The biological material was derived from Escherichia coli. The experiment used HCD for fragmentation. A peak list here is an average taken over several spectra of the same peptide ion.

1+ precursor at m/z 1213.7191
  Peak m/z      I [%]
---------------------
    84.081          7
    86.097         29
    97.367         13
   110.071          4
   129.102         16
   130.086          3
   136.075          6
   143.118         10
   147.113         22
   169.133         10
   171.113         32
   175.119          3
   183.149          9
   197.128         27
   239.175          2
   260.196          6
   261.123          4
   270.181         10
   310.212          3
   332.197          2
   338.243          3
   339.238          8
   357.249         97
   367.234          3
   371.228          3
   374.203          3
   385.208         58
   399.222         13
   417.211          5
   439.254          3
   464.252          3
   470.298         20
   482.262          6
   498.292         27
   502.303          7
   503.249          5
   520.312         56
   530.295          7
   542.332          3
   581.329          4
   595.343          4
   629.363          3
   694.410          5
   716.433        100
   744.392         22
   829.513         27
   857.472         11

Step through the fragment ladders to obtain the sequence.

Converting the precursor at m/z 1213.7191 (1+) to neutral mass gives 1212.712 Da.

y ions read from the C-terminal end; the starting point is water plus a proton (19.018):
y1 147.113: +128.095 = K
y2 260.196: +113.083 = L/I
y3 357.249: +97.053 = P
y4 520.312: +163.063 = Y
y6 716.433: +196.121 = possibly P + V (order not shown)
y7 829.513: +113.080 = L/I
End of the y ladder to MH+: 384.21 = a gap of unknown composition

Start at 1.007 (a proton) and follow the b series from the N-terminus:
b2 171.113: +170.106 = possibly A + V, or G + L/I (order not shown)
b3 270.181: +99.068 = V
b4 385.208: +115.027 = D
b5 498.292: +113.084 = L/I
b6 595.343: +97.051 = P
b7 694.410: +99.067 = V
b8 857.472: +163.062 = Y
Gap from the last b ion to MH+ - H2O: 338.24 = a gap of unknown composition

These steps get as far as <gap 170.106>VDLPVYPLK, leaving the gaps open. L = Leu or Ile.

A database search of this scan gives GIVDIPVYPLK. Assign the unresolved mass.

GI weighs 170.106, for the gap of 170.106.
Total: 1212.712 Da calculated, 1212.712 Da from the precursor.

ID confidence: 99%
Labelled peaks: immonium K-17 = 84.081, immonium L/I = 86.097, y1-18 = 129.102, immonium Y = 136.075, a2 = 143.118, y1 = 147.113, internal PV-28 = 169.133, b2 = 171.113, internal PV = 197.128, y2 = 260.196, internal YP = 261.123, b3 = 270.181, internal IPV = 310.212, y3-18 = 339.238, y3 = 357.249, internal YPL = 374.203, b4 = 385.208, a5 = 470.298, b5 = 498.292, y4-18 = 502.303, y4 = 520.312, b6 = 595.343, b7 = 694.410, y6 = 716.433, y7 = 829.513, b8 = 857.472